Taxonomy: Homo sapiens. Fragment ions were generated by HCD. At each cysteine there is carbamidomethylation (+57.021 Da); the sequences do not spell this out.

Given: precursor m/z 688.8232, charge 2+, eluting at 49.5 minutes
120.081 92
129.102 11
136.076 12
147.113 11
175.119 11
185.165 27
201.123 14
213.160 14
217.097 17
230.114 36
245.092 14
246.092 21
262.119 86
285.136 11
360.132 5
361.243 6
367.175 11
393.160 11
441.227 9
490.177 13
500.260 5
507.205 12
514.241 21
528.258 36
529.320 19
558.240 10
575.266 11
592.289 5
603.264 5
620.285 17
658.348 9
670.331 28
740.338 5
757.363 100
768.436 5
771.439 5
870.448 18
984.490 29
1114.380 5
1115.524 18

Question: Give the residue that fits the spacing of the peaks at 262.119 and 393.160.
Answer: Gap 131.041: methionine (M), residue mass 131.040.

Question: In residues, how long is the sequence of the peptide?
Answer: 12 residues long.

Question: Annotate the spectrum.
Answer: 230.114 (y2) | 367.175 (y3) | 514.241 (y4) | 670.331 (y6) | 757.363 (y7) | 870.448 (y8) | 984.490 (y9) | 1115.524 (y10) | 262.119 (b2) | 393.160 (b3) | 507.205 (b4) | 620.285 (b5) | 740.338 (y7-NH3) | 245.092 (b2-NH3) | 490.177 (b4-NH3) | 603.264 (b5-NH3) | 592.289 (a5) | 201.123 (int(IS)) | 246.092 (int(NM)) | 285.136 (int(FH)) | 360.132 (int(NMN)) | 441.227 (int(GVFH)) | 120.081 (immonium F)

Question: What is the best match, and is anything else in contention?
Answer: FNMNISGVFHPN
Match probability: 99%

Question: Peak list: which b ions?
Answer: b2, b3, b4 and b5.